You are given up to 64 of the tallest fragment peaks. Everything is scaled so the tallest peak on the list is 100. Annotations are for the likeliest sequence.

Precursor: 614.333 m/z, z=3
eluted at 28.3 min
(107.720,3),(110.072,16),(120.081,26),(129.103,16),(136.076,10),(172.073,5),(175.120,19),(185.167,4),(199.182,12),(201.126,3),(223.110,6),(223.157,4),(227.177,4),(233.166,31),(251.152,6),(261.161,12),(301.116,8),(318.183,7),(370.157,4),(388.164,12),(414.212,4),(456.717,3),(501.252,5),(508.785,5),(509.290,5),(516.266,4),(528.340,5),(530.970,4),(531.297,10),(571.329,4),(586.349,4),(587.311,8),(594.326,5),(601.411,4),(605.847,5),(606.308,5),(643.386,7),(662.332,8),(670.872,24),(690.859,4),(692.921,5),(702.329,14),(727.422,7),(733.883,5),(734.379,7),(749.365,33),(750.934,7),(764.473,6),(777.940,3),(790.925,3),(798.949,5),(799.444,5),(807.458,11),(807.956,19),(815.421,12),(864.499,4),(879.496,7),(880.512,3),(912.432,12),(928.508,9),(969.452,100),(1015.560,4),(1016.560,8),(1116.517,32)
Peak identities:
110.072  immonium H
136.076  immonium Y
175.120  y1
223.110  a2
370.157  b3-H2O
388.164  b3
501.252  b4
508.785  y8 2+
509.290  y8 2+ M+1
530.970  y14 3+
601.411  y5
670.872  y12 2+
727.422  y13 2+
764.473  y6
879.496  y7
1016.560  y8
Peptide matches: {"SYHLPAGVHDYLVTLR": "90%"}
Modifications: none | Molecular formula: C85H129N23O23 | Monoisotopic mass: 1839.9632 Da | Bonds covered: 8 of 15 | Source protein: Cell wall binding repeat 2 (DEACI_0222, A0A8S0XA93) | Location: 295-310 | Protein's organism: Acididesulfobacillus acetoxydans | Measured neutral mass: 1839.977 Da | Residues whose order the peaks leave open: S1-Y2, P5-V8, L12-L15
Further peaks fit a co-eluting peptide: IFGYSMNIER [z=2] - b2 261.161, b3 318.183, y4 531.297, y5 662.332, y6 749.365, y7 912.432, y8 969.452, y9 1116.517

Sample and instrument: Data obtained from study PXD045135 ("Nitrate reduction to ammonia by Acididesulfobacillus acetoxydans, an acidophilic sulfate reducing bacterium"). Taxon: Acididesulfobacillus acetoxydans. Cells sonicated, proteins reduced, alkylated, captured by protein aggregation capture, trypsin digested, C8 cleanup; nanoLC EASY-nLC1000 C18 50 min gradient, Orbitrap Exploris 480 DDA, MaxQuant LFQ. Conditions of this sample: strain: DSM 29876; material: cells; medium: anoxic basal medium with glycerol and yeast extract; time: mid-exponential phase; treatment: nitrate as electron acceptor (20 mM nitrate). For digestion, trypsin was used. The instrument was Orbitrap Exploris 480, and the fragmentation method was HCD.